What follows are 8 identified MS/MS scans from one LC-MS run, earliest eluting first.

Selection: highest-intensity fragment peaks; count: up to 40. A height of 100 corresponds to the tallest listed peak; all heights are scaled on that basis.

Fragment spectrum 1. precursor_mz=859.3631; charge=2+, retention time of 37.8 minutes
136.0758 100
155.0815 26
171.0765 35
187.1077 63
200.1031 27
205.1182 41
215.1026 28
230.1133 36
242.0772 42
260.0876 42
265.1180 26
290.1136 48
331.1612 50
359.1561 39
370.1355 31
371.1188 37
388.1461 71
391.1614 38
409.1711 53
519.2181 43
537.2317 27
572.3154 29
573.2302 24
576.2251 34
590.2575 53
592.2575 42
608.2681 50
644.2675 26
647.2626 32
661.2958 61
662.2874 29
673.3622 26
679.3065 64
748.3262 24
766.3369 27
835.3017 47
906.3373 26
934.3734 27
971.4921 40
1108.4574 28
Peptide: GSYTQAASSDSAQGSDVS 90%
Precursor error: +2.4 ppm
Annotation:
y(2) 205.1182
y(6) 592.2575
b(4) 409.1711
b(5) 537.2317
b(6) 608.2681
b(7) 679.3065
b(8) 766.3369
y(2)-H2O 187.1077
y(10)-H2O 934.3734
b(3)-H2O 290.1136
b(4)-H2O 391.1614
b(5)-H2O 519.2181
b(6)-H2O 590.2575
b(7)-H2O 661.2958
b(8)-H2O 748.3262
b(12)-H2O 1108.4574
internal QA 200.1031
internal DV 215.1026
internal TQ 230.1133
internal GSD-H2O 242.0772
internal GSD 260.0876
internal YT 265.1180
internal GSDV 359.1561
internal QGSD 388.1461
immonium Y 136.0758

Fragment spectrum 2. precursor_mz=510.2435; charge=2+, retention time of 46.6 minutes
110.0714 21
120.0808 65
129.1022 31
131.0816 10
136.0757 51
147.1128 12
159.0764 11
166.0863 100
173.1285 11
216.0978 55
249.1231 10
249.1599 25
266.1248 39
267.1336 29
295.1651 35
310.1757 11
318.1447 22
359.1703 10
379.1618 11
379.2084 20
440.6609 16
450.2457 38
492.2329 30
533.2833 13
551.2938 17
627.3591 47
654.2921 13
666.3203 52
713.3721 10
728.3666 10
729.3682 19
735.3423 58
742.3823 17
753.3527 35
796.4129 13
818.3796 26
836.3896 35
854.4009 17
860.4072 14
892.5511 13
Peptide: HQLATDSTF 99%
Precursor error: +0.5 ppm
Annotation:
y(1) 166.0863
y(2) 267.1336
b(2) 266.1248
b(3) 379.2084
b(4) 450.2457
b(5) 551.2938
b(6) 666.3203
b(7) 753.3527
b(8) 854.4009
y(2)-H2O 249.1231
b(5)-H2O 533.2833
b(7)-H2O 735.3423
b(8)-H2O 836.3896
immonium H 110.0714
immonium F 120.0808

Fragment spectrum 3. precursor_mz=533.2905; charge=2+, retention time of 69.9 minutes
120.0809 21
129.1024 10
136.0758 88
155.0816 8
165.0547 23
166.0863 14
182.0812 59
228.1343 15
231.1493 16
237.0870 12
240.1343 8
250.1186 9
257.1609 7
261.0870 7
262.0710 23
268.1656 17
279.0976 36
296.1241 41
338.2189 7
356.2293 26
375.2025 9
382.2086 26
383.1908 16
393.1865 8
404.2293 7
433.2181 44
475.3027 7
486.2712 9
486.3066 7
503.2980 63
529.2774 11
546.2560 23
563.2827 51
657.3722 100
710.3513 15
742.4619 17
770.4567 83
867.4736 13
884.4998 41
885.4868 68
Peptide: KQVFPGLNY 99%
Precursor error: +0.9 ppm
Annotation:
y(1) 182.0812
y(2) 296.1241
y(5) 563.2827
y(6) 710.3513
b(2) 257.1609
b(3) 356.2293
b(4) 503.2980
b(6) 657.3722
b(7) 770.4567
b(8) 884.4998
y(2)-NH3 279.0976
y(5)-NH3 546.2560
b(2)-NH3 240.1343
b(3)-H2O 338.2189
b(4)-NH3 486.2712
b(8)-NH3 867.4736
a(4) 475.3027
a(7) 742.4619
internal PG 155.0816
internal QV 228.1343
internal PGL 268.1656
internal QVF 375.2025
internal PGLN 382.2086
immonium F 120.0809
immonium Y 136.0758

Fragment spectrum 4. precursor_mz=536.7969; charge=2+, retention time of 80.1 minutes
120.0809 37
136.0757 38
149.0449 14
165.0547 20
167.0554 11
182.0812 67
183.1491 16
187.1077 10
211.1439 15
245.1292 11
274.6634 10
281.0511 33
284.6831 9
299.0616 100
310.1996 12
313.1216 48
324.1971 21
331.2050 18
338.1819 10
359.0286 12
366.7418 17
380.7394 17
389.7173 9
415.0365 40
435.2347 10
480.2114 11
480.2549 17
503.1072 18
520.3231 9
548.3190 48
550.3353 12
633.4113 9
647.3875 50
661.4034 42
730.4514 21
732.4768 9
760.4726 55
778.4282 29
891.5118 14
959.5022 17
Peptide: LPLSHLVMY 99%
Precursor error: +0.5 ppm
Annotation:
y(1) 182.0812
y(2) 313.1216
y(8) 959.5022
y(8)^2+ 480.2549
b(2) 211.1439
b(5) 548.3190
b(5)^2+ 274.6634
b(6) 661.4034
b(6)^2+ 331.2050
b(7) 760.4726
b(7)^2+ 380.7394
b(8) 891.5118
a(2) 183.1491
a(5) 520.3231
a(6) 633.4113
a(7) 732.4768
internal LSH 338.1819
internal PLSH 435.2347
internal PLSHLV 647.3875
immonium Y 136.0757

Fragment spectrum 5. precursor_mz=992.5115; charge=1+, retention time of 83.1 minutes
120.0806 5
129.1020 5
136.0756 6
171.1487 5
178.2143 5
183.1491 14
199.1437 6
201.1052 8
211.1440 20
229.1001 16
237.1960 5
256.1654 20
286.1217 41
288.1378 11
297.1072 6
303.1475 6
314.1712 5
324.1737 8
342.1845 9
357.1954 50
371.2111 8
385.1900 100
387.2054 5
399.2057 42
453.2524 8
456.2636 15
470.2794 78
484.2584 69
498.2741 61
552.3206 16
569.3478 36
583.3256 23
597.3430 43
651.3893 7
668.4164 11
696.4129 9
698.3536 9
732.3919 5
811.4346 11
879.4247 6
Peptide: LPMGVVVDY 99%
Precursor error: -0.6 ppm
Annotation:
y(2) 297.1072
y(8) 879.4247
b(2) 211.1440
b(3) 342.1845
b(4) 399.2057
b(5) 498.2741
b(6) 597.3430
b(7) 696.4129
b(8) 811.4346
a(2) 183.1491
a(4) 371.2111
a(5) 470.2794
a(6) 569.3478
a(7) 668.4164
internal GVV 256.1654
internal PMG 286.1217
internal MGV 288.1378
internal VVD 314.1712
internal PMGV 385.1900
internal MGVV 387.2054
internal PMGVV 484.2584
internal PMGVVV 583.3256
immonium Y 136.0756

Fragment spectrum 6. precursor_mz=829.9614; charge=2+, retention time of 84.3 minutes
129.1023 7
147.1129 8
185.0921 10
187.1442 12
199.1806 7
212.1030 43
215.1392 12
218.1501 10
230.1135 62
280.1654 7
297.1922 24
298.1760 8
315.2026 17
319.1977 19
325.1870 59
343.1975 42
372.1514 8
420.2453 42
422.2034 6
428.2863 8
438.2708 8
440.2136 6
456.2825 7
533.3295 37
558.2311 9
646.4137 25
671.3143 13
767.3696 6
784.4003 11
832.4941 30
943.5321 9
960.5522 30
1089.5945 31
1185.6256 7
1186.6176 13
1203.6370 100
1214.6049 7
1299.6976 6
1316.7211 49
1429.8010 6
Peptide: GATLINEQWLLTTAK 99%
Precursor error: +2.6 ppm
Annotation:
y(1) 147.1129
y(2) 218.1501
y(3) 319.1977
y(4) 420.2453
y(5) 533.3295
y(6) 646.4137
y(7) 832.4941
y(8) 960.5522
y(9) 1089.5945
y(10) 1203.6370
y(11) 1316.7211
y(12) 1429.8010
b(3) 230.1135
b(4) 343.1975
b(5) 456.2825
y(1)-H2O 129.1023
y(8)-NH3 943.5321
y(10)-H2O 1185.6256
y(10)-NH3 1186.6176
y(11)-NH3 1299.6976
b(3)-H2O 212.1030
b(4)-H2O 325.1870
b(5)-H2O 438.2708
a(4) 315.2026
a(5) 428.2863
internal TL-CO 187.1442
internal TL 215.1392
internal NEQ 372.1514
internal NEQW 558.2311

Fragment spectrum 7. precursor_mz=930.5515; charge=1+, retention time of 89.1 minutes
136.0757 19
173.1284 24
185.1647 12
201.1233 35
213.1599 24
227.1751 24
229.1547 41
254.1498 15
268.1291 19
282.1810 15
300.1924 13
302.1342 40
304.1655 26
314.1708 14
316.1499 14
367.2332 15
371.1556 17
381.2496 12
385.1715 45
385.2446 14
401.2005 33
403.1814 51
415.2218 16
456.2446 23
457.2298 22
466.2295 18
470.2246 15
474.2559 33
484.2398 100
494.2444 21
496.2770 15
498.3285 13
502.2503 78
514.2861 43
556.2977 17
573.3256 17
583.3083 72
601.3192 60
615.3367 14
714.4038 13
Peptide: SLSDVVIVV 99%
Precursor error: +0.9 ppm
Annotation:
b(2) 201.1233
b(4) 403.1814
b(5) 502.2503
b(6) 601.3192
b(7) 714.4038
b(4)-H2O 385.1715
b(5)-H2O 484.2398
b(6)-H2O 583.3083
a(2) 173.1284
a(5) 474.2559
a(6) 573.3256
internal VI-CO 185.1647
internal VI 213.1599
internal SDV 302.1342
internal DVV 314.1708
internal LSD 316.1499
internal SDVV 401.2005
internal LSDV 415.2218

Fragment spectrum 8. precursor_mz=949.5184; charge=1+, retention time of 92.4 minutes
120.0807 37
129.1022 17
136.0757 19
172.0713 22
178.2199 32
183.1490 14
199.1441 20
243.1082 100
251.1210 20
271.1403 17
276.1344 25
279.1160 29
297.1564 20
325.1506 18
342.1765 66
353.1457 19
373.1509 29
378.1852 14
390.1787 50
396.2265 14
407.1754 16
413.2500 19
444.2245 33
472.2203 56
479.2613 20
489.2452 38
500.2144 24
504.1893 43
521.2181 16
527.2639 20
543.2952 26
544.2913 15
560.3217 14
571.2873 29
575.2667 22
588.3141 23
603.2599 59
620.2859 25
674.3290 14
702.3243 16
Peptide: VVNGAFMVL 90%
Precursor error: +0.9 ppm
Annotation:
b(2) 199.1441
b(6) 588.3141
b(6)-NH3 571.2873
b(7)-NH3 702.3243
a(6) 560.3217
immonium F 120.0807

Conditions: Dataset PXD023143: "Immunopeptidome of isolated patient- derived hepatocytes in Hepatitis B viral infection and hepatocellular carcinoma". Biological source: Homo sapiens. Sample conditions: extract: HLA-I bound peptides (immunoprecipitation). Note that the peptides were measured with no protease digestion. Precursors were fragmented using HCD; instrument: Orbitrap Fusion Lumos.